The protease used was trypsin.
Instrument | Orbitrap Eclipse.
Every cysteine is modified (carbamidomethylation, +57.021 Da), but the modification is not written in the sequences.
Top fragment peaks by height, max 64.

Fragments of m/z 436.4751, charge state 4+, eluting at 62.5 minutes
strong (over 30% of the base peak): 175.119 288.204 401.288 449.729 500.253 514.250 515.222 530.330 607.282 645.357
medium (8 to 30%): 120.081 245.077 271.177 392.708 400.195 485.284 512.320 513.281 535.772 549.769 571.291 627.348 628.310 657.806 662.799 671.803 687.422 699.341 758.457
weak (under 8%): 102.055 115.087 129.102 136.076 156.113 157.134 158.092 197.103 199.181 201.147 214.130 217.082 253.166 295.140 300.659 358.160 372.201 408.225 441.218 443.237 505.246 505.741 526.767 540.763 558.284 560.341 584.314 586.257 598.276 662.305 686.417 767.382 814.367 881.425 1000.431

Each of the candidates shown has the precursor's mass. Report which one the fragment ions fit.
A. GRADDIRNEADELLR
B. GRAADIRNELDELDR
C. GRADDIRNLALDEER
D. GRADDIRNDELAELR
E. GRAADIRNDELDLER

Candidate A: GRADDIRNEADELLR. The b and y ion matches total 16 for A, 3 for B, 8 for C, 9 for D and 5 for E.

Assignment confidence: near certain, 99%
Fragment matches: 102.055 [Imm-E]; 158.092 [y1-NH3]; 175.119 [y1]; 197.103 [b2-NH3]; 201.147 [y3++]; 214.130 [b2]; 217.082 [internal-DE-CO]; 245.077 [internal-DE]; 271.177 [y2-NH3]; 288.204 [y2]; 358.160 [internal-DEL]; 372.201 [a4]; 392.708 [b7++]; 400.195 [b4]; 401.288 [y3]; 441.218 [b8-NH3++]; 449.729 [b8++]; 505.246 [b9-H2O++]; 505.741 [b9-NH3++]; 512.320 [y4-H2O]; 513.281 [internal-IRNE]; 514.250 [b9++]; 515.222 [b5]; 530.330 [y4]; 540.763 [b10-H2O++]; 549.769 [b10++]; 598.276 [b11-H2O++]; 607.282 [b11++]; 627.348 [y5-H2O]; 628.310 [b6]; 645.357 [y5]; 662.799 [b12-H2O++]; 671.803 [b12++]; 767.382 [b7-NH3]; 881.425 [b8-NH3]